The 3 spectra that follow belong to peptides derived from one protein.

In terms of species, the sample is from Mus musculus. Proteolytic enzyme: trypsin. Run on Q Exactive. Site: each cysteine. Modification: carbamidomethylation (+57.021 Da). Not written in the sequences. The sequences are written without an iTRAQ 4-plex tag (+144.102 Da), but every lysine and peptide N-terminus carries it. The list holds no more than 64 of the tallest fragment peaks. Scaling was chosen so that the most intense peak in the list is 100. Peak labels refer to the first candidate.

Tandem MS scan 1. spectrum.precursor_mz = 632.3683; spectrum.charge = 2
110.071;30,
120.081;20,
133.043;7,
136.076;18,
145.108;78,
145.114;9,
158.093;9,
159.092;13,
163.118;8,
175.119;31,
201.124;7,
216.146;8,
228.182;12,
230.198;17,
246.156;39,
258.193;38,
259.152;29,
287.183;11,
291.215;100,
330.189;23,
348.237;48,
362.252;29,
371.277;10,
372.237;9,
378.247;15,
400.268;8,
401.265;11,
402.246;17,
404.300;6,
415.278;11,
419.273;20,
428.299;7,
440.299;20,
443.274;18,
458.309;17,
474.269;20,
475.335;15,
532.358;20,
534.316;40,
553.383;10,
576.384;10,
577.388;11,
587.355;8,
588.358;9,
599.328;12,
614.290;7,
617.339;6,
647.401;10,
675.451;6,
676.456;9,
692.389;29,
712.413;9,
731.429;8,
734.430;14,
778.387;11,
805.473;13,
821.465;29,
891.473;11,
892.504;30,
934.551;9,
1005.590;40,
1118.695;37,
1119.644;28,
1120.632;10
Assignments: 291.215 = y1 +K, 348.237 = y2 +G, 534.316 = y3 +W, 647.401 = y4 +L, 734.430 = y5 +S, 821.465 = y6 +S, 934.551 = y7 +L, 1005.590 = y8 +A, 259.152 = b1 +N, 330.189 = b2 +A, 443.274 = b3 +L, 617.339 = b5 +SS, 599.328 = b5-H2O, 712.413 = b6-H2O, 415.278 = a3, 159.092 = W immonium, 145.108 = intact tag
Leading candidate: NALSSLWGK
Estimated probability: 0.99

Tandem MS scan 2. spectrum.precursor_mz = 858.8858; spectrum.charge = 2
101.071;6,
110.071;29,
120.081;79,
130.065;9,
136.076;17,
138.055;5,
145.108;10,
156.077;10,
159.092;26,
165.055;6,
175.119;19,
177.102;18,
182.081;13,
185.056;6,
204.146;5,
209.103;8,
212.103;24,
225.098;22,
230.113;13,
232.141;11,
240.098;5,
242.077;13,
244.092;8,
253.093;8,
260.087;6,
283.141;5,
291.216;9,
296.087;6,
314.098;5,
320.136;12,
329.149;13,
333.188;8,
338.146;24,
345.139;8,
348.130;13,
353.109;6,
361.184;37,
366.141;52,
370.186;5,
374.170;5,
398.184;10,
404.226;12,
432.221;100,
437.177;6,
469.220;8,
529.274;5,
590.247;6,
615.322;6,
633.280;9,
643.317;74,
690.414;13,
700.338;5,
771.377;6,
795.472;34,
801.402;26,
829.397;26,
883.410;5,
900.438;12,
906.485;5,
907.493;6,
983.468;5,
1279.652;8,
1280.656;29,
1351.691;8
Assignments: 182.081 = y1 +Y, 329.149 = y2 +F, 232.141 = b1 +S, 361.184 = b2 +E, 432.221 = b3 +A, 529.274 = b4 +P, 643.317 = b5 +N, 829.397 = b6 +W, 900.438 = b7 +A, 883.410 = b7-NH3, 983.468 = b8-H2O, 204.146 = a1, 333.188 = a2, 404.226 = a3, 615.322 = a5, 801.402 = a6, 212.103 = int PN, 230.113 = int TQ, 242.077 = int DSG-H2O, 244.092 = int QD, 260.087 = int DSG, 283.141 = int APN, 345.139 = int TQD, 398.184 = int PNW, 469.220 = int APNW, 101.071 = Q immonium, 120.081 = F immonium, 136.076 = Y immonium, 159.092 = W immonium, 145.108 = intact tag
Leading candidate: SEAPNWATQDSGFY
Estimated probability: 0.99

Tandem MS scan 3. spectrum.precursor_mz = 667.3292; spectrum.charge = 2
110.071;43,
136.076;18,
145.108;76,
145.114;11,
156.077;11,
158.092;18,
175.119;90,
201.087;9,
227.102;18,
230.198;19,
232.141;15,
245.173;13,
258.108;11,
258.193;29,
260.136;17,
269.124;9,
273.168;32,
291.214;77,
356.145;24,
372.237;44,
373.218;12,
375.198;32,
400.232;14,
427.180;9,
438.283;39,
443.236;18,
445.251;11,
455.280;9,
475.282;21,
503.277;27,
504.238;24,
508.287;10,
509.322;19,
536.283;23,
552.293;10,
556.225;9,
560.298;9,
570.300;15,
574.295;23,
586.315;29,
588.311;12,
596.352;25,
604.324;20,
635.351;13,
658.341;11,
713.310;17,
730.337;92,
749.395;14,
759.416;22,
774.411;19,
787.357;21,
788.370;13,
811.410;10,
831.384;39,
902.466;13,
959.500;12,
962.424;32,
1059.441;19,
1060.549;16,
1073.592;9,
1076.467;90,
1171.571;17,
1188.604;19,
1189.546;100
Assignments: 175.119 = y1 +R, 375.198 = y3 +AE, 504.238 = y4 +E, 730.337 = y6 +PE, 831.384 = y7 +T, 962.424 = y8 +M, 1076.467 = y9 +N, 258.193 = b1 +L, 372.237 = b2 +N, 503.277 = b3 +M, 604.324 = b4 +T, 158.092 = y1-NH3, 713.310 = y6-NH3, 1059.441 = y9-NH3, 586.315 = b4-H2O, 230.198 = a1, 475.282 = a3, 201.087 = int EA, 227.102 = int PE, 356.145 = int PEE, 427.180 = int PEEA, 556.225 = int PEEAE, 145.108 = intact tag
Leading candidate: LNMTPEEAER
Estimated probability: 0.99

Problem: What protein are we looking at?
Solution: Eukaryotic translation initiation factor 3 subunit E (Eif3e, P60229).

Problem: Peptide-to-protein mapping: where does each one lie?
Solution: NALSSLWGK (164-172), LNMTPEEAER (360-369), SEAPNWATQDSGFY (432-445).

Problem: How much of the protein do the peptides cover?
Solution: Of the 445 residues in the protein, the peptides cover 33, or 7%.